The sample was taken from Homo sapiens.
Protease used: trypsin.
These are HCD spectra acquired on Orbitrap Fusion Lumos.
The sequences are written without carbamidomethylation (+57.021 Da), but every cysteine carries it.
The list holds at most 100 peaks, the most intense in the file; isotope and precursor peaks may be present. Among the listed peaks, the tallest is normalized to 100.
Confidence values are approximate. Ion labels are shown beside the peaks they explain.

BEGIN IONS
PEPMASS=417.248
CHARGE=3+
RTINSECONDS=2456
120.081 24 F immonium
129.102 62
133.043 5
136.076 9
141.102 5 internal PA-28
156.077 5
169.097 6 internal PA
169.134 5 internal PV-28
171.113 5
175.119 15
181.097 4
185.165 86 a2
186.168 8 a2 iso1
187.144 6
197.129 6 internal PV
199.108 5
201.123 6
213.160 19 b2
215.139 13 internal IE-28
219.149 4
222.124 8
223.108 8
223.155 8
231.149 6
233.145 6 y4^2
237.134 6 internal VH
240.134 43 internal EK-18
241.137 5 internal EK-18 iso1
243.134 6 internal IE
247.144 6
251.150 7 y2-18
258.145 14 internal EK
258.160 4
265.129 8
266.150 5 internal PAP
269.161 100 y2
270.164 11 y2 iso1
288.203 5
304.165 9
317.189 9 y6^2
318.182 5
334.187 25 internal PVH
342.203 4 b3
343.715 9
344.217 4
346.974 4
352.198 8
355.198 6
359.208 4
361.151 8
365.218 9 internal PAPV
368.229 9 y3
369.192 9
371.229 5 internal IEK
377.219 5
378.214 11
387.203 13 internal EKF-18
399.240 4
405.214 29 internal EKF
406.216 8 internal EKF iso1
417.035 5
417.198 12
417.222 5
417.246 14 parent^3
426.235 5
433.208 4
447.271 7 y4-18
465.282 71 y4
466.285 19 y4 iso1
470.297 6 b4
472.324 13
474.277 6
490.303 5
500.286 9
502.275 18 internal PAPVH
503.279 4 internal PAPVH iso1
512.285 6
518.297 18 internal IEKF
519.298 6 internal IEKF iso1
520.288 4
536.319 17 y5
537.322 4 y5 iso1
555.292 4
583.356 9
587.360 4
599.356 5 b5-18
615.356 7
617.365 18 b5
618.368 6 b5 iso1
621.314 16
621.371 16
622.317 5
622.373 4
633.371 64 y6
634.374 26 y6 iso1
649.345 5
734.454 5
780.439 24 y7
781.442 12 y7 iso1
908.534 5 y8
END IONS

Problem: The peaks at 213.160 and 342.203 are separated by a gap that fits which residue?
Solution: It works out to 129.043, which fits glutamate (E) (residue mass 129.043).

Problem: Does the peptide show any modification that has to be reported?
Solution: No, none.

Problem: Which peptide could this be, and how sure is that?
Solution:
* VIEKFPAPVHI	0.99

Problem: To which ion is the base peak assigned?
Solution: The ion observed at m/z 269.161 is y2. It represents the last 2 residues (HI), charge 1+.

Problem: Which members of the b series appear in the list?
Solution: b2, b3, b4 and b5.

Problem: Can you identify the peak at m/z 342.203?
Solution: At m/z 342.203: b3, corresponding to the first 3 residues (VIE), charge 1+.

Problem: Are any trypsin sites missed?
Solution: Missed after K4; count 1.